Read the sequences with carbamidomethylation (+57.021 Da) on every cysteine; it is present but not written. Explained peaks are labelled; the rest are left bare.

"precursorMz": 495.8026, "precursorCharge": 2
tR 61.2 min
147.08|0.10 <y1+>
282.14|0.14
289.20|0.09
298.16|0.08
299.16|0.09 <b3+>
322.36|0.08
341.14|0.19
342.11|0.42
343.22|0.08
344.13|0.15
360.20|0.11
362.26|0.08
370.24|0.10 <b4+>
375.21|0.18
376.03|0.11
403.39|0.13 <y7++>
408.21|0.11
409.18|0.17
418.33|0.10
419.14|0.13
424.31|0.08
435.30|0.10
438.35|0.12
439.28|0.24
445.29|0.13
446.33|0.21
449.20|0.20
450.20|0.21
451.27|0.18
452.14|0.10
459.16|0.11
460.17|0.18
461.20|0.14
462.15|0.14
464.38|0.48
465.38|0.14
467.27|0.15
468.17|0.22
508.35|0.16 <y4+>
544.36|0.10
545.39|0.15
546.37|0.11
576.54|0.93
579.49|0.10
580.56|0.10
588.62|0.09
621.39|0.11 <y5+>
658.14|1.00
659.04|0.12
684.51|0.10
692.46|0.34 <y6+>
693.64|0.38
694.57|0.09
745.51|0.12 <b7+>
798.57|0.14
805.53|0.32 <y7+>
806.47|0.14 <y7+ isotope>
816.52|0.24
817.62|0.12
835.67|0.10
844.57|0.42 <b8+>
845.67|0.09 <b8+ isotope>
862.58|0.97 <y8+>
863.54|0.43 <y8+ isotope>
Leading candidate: KGLAIS[Formyl]FVK
Estimated confidence: 90%
Mods: formylation on S6; Molecular formula: C47H79N11O12; Theoretical neutral mass: 989.5910 Da; Error: -0.3 ppm; Matched intensity: 28%; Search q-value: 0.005; Source protein: Probable eukaryotic initiation factor 4A (TCDM_08391, V5ASE8); Order taken from the database: S6-F7

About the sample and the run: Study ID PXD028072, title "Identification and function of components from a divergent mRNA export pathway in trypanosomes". Sample from Trypanosoma cruzi Dm28c. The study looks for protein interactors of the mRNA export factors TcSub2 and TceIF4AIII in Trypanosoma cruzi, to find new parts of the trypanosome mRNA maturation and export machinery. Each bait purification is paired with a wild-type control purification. Sample conditions: strain: Dm28c; treatment: pull-down bait TceIF4AIII. The enzyme used for digestion was trypsin. Analysis was carried out on LTQ Orbitrap XL ETD. Fragment m/z values are accurate only to about 0.5.